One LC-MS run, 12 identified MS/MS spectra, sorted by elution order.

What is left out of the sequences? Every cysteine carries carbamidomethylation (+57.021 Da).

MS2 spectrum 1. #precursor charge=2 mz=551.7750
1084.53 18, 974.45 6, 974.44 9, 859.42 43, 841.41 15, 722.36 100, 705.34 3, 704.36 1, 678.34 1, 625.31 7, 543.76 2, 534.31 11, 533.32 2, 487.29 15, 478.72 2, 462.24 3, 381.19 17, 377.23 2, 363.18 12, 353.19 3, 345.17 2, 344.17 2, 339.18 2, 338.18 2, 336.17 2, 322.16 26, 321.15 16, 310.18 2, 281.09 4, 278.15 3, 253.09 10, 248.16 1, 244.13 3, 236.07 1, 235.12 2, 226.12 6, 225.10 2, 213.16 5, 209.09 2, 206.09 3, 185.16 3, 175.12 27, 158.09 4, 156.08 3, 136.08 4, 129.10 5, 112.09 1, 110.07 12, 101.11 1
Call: KDHPYTWR, confident
Order not shown by the fragments: T6-W7
Fragment assignments: 101.11 -> a_1; 110.07 -> imm H; 112.09 -> imm R-NH3; 136.08 -> imm Y; 158.09 -> y_1-NH3; 175.12 -> y_1; 225.10 -> int(DH-CO); 226.12 -> b_2-H2O; 235.12 -> int(HP); 244.13 -> b_2; 253.09 -> int(DH); 321.15 -> b_5^2; 344.17 -> y_2-NH3; 353.19 -> a_3; 363.18 -> b_3-H2O; 381.19 -> b_3; 462.24 -> y_3; 478.72 -> y_7-H2O^2; 625.31 -> y_4; 722.36 -> y_5; 841.41 -> y_6-H2O; 859.42 -> y_6; 974.45 -> y_7

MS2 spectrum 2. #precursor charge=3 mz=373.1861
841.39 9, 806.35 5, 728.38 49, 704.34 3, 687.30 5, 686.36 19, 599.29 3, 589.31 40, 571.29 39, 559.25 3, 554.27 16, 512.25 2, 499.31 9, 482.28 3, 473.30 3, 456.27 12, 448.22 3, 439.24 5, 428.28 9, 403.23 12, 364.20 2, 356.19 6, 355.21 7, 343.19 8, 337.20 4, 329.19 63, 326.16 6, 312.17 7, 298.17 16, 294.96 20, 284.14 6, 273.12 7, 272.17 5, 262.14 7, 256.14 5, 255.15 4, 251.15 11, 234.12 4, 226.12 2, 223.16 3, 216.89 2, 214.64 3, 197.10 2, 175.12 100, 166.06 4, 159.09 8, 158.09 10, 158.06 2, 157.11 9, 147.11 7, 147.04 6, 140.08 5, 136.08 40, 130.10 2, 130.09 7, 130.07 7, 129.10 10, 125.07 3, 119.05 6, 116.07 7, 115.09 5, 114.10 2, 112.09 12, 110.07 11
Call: YLHQQWDK, fairly confident
Order not shown by the fragments: Y1-L2
Fragment assignments: 110.07 -> imm H; 129.10 -> y_1-H2O; 130.09 -> y_1-NH3; 136.08 -> imm Y; 147.11 -> y_1; 159.09 -> imm W; 262.14 -> y_2; 448.22 -> y_3; 559.25 -> y_4-NH3; 687.30 -> y_5-NH3; 704.34 -> y_5; 841.39 -> y_6

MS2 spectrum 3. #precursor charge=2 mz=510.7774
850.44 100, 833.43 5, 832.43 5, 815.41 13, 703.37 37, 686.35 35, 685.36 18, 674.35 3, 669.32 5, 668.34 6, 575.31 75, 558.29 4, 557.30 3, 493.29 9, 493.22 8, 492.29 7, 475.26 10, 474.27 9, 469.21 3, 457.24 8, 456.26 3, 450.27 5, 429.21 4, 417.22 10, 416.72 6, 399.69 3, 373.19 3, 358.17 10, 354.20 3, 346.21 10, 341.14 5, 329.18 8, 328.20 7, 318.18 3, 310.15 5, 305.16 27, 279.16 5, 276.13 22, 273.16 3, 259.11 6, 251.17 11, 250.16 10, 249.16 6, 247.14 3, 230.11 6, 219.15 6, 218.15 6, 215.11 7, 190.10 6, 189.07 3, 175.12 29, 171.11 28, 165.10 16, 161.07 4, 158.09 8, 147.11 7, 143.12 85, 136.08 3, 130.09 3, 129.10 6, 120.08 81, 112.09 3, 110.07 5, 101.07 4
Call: AVFQTQQAK, confident
Order not shown by the fragments: none
Fragment assignments: 101.07 -> imm Q; 120.08 -> imm F; 129.10 -> y_1-H2O; 130.09 -> y_1-NH3; 143.12 -> a_2; 147.11 -> y_1; 171.11 -> b_2; 218.15 -> y_2; 219.15 -> int(VF-CO); 230.11 -> int(QT); 247.14 -> int(VF); 276.13 -> int(FQ); 279.16 -> y_5-H2O^2; 318.18 -> b_3; 328.20 -> y_3-H2O; 329.18 -> y_3-NH3; 346.21 -> y_3; 358.17 -> int(QTQ); 416.72 -> y_7-H2O^2; 417.22 -> y_7-NH3^2; 429.21 -> b_4-NH3; 456.26 -> y_4-H2O; 457.24 -> y_4-NH3; 474.27 -> y_4; 475.26 -> y_8^2; 557.30 -> y_5-H2O; 558.29 -> y_5-NH3; 575.31 -> y_5; 685.36 -> y_6-H2O; 686.35 -> y_6-NH3; 703.37 -> y_6; 832.43 -> y_7-H2O; 833.43 -> y_7-H2O 13C; 850.44 -> y_7

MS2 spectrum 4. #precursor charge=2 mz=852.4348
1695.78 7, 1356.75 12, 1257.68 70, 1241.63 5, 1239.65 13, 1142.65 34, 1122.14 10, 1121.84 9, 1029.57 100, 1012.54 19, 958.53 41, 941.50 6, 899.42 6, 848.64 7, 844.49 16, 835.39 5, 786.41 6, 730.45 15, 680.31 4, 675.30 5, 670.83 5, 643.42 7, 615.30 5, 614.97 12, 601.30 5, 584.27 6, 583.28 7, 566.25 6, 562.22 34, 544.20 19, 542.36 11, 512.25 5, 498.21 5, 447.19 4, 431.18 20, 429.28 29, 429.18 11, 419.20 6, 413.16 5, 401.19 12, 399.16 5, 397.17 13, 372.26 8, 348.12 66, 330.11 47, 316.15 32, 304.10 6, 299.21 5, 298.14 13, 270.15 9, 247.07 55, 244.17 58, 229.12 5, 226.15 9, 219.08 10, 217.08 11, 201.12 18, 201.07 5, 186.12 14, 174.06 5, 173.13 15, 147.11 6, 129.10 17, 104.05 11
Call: MDTVDIANNSTLGKPK, confident
Order not shown by the fragments: M1-D2
Fragment assignments: 104.05 -> imm M; 129.10 -> y_1-H2O; 147.11 -> y_1; 173.13 -> int(TV-CO); 186.12 -> int(GK); 201.12 -> int(TV); 217.08 -> int(DT); 219.08 -> a_2; 226.15 -> y_2-H2O; 229.12 -> int(DI); 244.17 -> y_2; 247.07 -> b_2; 298.14 -> int(DTV-H2O); 299.21 -> int(LGK); 316.15 -> int(DTV); 330.11 -> b_3-H2O; 348.12 -> b_3; 372.26 -> y_3; 419.20 -> a_4; 429.18 -> b_4-H2O; 429.28 -> y_4; 431.18 -> int(DTVD); 447.19 -> b_4; 542.36 -> y_5; 544.20 -> b_5-H2O; 562.22 -> b_5; 643.42 -> y_6; 675.30 -> b_6; 730.45 -> y_7; 844.49 -> y_8; 941.50 -> y_9-NH3; 958.53 -> y_9; 1012.54 -> y_10-NH3; 1029.57 -> y_10; 1142.65 -> y_11; 1257.68 -> y_12; 1356.75 -> y_13

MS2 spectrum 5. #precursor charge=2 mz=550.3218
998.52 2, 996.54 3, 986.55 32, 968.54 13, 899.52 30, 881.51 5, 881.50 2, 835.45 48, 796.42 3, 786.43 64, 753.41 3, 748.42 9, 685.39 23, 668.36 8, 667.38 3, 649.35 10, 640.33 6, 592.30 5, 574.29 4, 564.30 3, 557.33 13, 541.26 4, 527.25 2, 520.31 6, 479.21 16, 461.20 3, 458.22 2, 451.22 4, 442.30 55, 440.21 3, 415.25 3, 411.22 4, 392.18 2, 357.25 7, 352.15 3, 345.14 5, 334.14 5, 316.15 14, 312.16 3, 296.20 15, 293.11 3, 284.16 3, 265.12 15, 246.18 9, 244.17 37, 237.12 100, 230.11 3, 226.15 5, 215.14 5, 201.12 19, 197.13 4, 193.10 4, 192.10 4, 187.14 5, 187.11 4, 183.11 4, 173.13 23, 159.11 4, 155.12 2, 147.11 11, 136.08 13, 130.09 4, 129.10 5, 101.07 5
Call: LSLTQDPVVK, confident
Order not shown by the fragments: P7-V8
Fragment assignments: 101.07 -> imm Q; 129.10 -> y_1-H2O; 130.09 -> y_1-NH3; 147.11 -> y_1; 173.13 -> a_2; 183.11 -> b_2-H2O; 187.14 -> int(LT-CO); 197.13 -> int(PV); 201.12 -> b_2; 215.14 -> int(LT); 230.11 -> int(TQ); 246.18 -> y_2; 296.20 -> b_3-H2O; 312.16 -> int(DPV); 345.14 -> int(TQD); 411.22 -> int(DPVV); 415.25 -> b_4; 440.21 -> int(QDPV); 442.30 -> y_4; 458.22 -> int(LTQD); 557.33 -> y_5; 640.33 -> b_6-H2O; 667.38 -> y_6-H2O; 668.36 -> y_6-NH3; 685.39 -> y_6; 786.43 -> y_7; 881.51 -> y_8-H2O; 899.52 -> y_8; 968.54 -> y_9-H2O; 986.55 -> y_9

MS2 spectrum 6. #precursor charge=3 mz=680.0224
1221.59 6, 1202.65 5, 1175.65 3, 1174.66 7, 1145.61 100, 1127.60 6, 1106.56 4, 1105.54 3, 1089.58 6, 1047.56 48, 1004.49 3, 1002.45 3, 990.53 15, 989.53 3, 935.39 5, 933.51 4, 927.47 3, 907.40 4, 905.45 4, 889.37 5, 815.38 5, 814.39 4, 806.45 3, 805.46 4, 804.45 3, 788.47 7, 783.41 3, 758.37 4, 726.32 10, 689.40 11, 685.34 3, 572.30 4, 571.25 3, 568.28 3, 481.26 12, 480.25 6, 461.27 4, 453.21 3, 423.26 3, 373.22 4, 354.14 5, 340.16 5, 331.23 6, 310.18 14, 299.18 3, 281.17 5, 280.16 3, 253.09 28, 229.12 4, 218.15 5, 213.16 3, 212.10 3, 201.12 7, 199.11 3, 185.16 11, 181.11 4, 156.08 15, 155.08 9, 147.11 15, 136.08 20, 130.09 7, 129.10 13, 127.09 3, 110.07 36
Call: DLIMKEDYELVSTKPTR, fairly confident
Order not shown by the fragments: D1-L2, I3-M4, K5-L10, S12-K14, P15-R17
Fragment assignments: 136.08 -> imm Y; 201.12 -> a_2; 229.12 -> b_2; 373.22 -> y_3; 689.40 -> y_6; 783.41 -> y_13^2; 788.47 -> y_7; 1175.65 -> y_10-H2O

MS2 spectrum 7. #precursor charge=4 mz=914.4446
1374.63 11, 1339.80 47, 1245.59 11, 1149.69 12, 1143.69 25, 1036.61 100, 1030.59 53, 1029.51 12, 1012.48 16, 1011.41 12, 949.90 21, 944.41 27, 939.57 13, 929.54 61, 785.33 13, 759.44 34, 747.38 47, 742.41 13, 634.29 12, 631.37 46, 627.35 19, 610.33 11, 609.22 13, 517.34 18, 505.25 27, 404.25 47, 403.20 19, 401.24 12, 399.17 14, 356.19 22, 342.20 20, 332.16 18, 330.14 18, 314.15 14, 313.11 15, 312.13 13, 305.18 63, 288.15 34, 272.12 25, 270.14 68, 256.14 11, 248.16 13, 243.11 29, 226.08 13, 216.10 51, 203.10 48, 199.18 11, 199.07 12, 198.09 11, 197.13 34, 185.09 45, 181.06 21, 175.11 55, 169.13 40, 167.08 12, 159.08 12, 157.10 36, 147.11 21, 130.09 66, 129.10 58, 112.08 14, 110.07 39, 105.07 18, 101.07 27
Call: TTSQNSQGSQQSAHSSCHPSFAPVITGLQNLVGTK, fairly confident
Order not shown by the fragments: S3-A22, P23-V24, G27-L28
Fragment assignments: 101.07 -> imm Q; 110.07 -> imm H; 129.10 -> y_1-H2O; 130.09 -> y_1-NH3; 147.11 -> y_1; 157.10 -> int(VG); 159.08 -> int(SA); 169.13 -> int(PV-CO); 175.11 -> a_2; 185.09 -> b_2-H2O; 197.13 -> int(PV); 198.09 -> int(SQ-H2O); 203.10 -> b_2; 216.10 -> int(SQ); 243.11 -> int(QN); 248.16 -> y_2; 272.12 -> b_3-H2O; 288.15 -> y_3-NH3; 305.18 -> y_3; 312.13 -> int(HSS); 314.15 -> int(PSF-H2O); 330.14 -> int(SQN); 332.16 -> int(PSF); 356.19 -> int(LQN); 403.20 -> int(PSFA); 404.25 -> y_4; 517.34 -> y_5; 631.37 -> y_6; 742.41 -> y_7-NH3; 759.44 -> y_7; 929.54 -> y_9; 1030.59 -> y_10; 1143.69 -> y_11; 1339.80 -> y_13

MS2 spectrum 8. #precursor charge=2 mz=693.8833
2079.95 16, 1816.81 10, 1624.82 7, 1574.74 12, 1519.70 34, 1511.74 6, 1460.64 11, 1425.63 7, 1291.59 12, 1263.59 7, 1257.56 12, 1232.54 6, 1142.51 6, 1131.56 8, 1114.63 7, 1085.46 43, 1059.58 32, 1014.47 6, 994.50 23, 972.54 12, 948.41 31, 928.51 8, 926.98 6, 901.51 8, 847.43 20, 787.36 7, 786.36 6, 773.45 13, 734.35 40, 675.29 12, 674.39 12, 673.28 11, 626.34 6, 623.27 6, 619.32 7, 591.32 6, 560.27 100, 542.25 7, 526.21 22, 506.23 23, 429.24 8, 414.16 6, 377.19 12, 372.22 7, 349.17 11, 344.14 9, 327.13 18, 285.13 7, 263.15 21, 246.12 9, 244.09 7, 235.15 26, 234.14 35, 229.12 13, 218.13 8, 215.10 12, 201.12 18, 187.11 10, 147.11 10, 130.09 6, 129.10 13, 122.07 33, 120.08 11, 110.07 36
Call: DVISAQVAVISER, fairly confident
Order not shown by the fragments: D1-V2, A8-R13
Fragment assignments: 187.11 -> a_2; 215.10 -> b_2; 674.39 -> y_6; 773.45 -> y_7; 901.51 -> y_8; 972.54 -> y_9; 1059.58 -> y_10

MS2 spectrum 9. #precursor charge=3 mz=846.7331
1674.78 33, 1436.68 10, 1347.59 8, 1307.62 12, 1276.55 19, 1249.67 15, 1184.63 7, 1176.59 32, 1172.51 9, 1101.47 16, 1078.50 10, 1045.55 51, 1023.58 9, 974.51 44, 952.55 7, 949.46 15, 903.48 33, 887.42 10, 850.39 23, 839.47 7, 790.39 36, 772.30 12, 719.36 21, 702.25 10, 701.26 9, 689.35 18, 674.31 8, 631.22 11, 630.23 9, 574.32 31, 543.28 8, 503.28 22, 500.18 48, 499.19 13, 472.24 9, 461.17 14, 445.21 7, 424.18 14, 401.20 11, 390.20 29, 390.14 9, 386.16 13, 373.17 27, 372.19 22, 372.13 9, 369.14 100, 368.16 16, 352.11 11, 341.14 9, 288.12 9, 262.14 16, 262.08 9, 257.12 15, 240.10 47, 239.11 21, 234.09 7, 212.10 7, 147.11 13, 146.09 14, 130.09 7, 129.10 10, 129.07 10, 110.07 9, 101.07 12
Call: CTQALYHSSIDALEVMSDQELK, fairly confident
Order not shown by the fragments: C1-T2, L5-D11, S17-L21
Fragment assignments: 101.07 -> imm Q; 110.07 -> imm H; 129.10 -> y_1-H2O; 130.09 -> y_1-NH3; 147.11 -> y_1; 234.09 -> a_2; 262.08 -> b_2; 372.13 -> b_3-H2O; 390.14 -> b_3; 461.17 -> b_4; 674.31 -> b_12^2; 719.36 -> y_6; 850.39 -> y_7; 949.46 -> y_8; 1078.50 -> y_9; 1276.55 -> b_11; 1347.59 -> b_12

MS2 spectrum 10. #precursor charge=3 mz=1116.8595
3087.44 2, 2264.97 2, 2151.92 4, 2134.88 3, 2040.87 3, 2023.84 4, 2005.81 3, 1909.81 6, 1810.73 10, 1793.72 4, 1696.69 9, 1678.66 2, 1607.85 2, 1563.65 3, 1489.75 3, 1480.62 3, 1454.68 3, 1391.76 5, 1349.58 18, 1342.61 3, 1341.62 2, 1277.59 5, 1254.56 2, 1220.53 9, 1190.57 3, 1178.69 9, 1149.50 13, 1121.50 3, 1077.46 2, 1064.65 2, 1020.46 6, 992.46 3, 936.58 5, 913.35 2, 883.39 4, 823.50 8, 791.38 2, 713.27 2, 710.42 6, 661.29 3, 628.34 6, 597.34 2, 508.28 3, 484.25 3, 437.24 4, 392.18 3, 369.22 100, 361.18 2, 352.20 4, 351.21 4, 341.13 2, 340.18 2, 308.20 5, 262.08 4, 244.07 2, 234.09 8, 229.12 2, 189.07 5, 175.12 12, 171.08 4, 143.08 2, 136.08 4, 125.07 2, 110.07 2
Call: CTPPIEASQCHEAEMTDNVNQLLLLDPPR, fairly confident
Order not shown by the fragments: C1-T2, P3-V19
Fragment assignments: 110.07 -> imm H; 175.12 -> y_1; 229.12 -> int(LD); 234.09 -> a_2; 244.07 -> b_2-H2O; 262.08 -> b_2; 308.20 -> int(PPI); 340.18 -> int(PIE); 341.13 -> b_3-H2O; 351.21 -> y_3-H2O; 352.20 -> y_3-NH3; 369.22 -> y_3; 437.24 -> int(PPIE); 484.25 -> y_4; 508.28 -> int(PPIEA); 597.34 -> y_5; 710.42 -> y_6; 823.50 -> y_7; 936.58 -> y_8; 1064.65 -> y_9; 1178.69 -> y_10

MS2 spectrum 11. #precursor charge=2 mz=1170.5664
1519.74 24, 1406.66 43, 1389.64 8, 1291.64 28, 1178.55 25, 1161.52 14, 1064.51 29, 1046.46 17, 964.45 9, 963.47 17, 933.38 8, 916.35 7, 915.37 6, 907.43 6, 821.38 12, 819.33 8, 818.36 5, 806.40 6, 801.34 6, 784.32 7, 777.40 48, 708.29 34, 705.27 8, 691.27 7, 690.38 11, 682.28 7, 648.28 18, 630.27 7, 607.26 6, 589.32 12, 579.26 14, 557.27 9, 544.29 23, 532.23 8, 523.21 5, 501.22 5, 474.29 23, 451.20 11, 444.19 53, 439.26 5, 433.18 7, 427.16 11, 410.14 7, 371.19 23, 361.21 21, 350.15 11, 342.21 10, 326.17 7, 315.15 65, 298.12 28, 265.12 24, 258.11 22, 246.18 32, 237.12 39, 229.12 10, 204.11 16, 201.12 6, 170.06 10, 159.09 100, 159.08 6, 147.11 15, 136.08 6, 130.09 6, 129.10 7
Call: TYWQELIDLNTGESTDIDVK, confident
Order not shown by the fragments: T1-Y2, G12-E13
Fragment assignments: 129.10 -> y_1-H2O; 130.09 -> y_1-NH3; 136.08 -> imm Y; 147.11 -> y_1; 159.08 -> int(TG); 159.09 -> imm W; 201.12 -> int(ID-CO); 229.12 -> int(ID); 237.12 -> a_2; 246.18 -> y_2; 258.11 -> int(QE); 265.12 -> b_2; 315.15 -> int(WQ); 350.15 -> int(YW); 361.21 -> y_3; 371.19 -> int(QEL); 433.18 -> b_3-H2O; 444.19 -> int(WQE); 451.20 -> b_3; 474.29 -> y_4; 557.27 -> int(WQEL); 579.26 -> b_4; 589.32 -> y_5; 690.38 -> y_6; 691.27 -> b_5-NH3; 708.29 -> b_5; 777.40 -> y_7; 821.38 -> b_6; 963.47 -> y_9; 1064.51 -> y_10; 1161.52 -> y_11-NH3; 1178.55 -> y_11; 1291.64 -> y_12; 1389.64 -> y_13-NH3; 1406.66 -> y_13; 1519.74 -> y_14

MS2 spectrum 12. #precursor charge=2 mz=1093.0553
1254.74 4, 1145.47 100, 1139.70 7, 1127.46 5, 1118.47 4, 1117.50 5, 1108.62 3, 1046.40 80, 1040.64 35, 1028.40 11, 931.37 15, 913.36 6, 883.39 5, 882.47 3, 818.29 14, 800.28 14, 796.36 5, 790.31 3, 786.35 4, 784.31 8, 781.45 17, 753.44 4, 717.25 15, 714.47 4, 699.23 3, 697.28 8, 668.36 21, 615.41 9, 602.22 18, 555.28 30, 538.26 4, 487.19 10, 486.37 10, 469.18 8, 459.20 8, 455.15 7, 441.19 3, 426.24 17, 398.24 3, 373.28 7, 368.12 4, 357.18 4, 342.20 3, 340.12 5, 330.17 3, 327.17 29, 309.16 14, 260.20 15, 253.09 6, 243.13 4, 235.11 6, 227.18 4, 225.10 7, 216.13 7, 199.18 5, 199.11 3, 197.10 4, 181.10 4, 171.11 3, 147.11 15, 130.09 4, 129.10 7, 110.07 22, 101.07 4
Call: DFSHDDTLDVPTQVELLIK, confident
Order not shown by the fragments: D1-H4, P11-Q13
Fragment assignments: 101.07 -> imm Q; 110.07 -> imm H; 129.10 -> y_1-H2O; 130.09 -> y_1-NH3; 147.11 -> y_1; 171.11 -> int(PT-CO); 181.10 -> int(PT-H2O); 197.10 -> int(SH-CO); 199.11 -> int(PT); 199.18 -> int(LL-CO); 225.10 -> int(SH); 227.18 -> int(LL); 235.11 -> a_2; 243.13 -> int(EL); 253.09 -> int(HD); 260.20 -> y_2; 309.16 -> int(PTQ-H2O); 327.17 -> int(PTQ); 330.17 -> int(DTL); 340.12 -> int(SHD); 342.20 -> int(VEL); 357.18 -> int(QVE); 368.12 -> int(HDD); 373.28 -> y_3; 426.24 -> int(VPTQ); 455.15 -> int(SHDD); 459.20 -> a_4; 469.18 -> b_4-H2O; 486.37 -> y_4; 487.19 -> b_4; 555.28 -> int(PTQVE); 602.22 -> b_5; 615.41 -> y_5; 668.36 -> int(PTQVEL); 699.23 -> b_6-H2O; 714.47 -> y_6; 717.25 -> b_6; 800.28 -> b_7-H2O; 818.29 -> b_7; 913.36 -> b_8-H2O; 931.37 -> b_8; 1028.40 -> b_9-H2O; 1040.64 -> y_9; 1046.40 -> b_9; 1127.46 -> b_10-H2O; 1139.70 -> y_10; 1145.47 -> b_10; 1254.74 -> y_11

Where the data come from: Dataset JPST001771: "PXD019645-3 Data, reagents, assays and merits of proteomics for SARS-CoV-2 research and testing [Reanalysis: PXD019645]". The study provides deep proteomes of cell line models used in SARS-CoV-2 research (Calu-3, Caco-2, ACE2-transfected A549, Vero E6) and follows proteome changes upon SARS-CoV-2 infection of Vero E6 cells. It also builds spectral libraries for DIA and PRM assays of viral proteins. Sample details: material: cells. Proteins were subjected to digestion with trypsin. Instrument for these spectra: Orbitrap Fusion Lumos.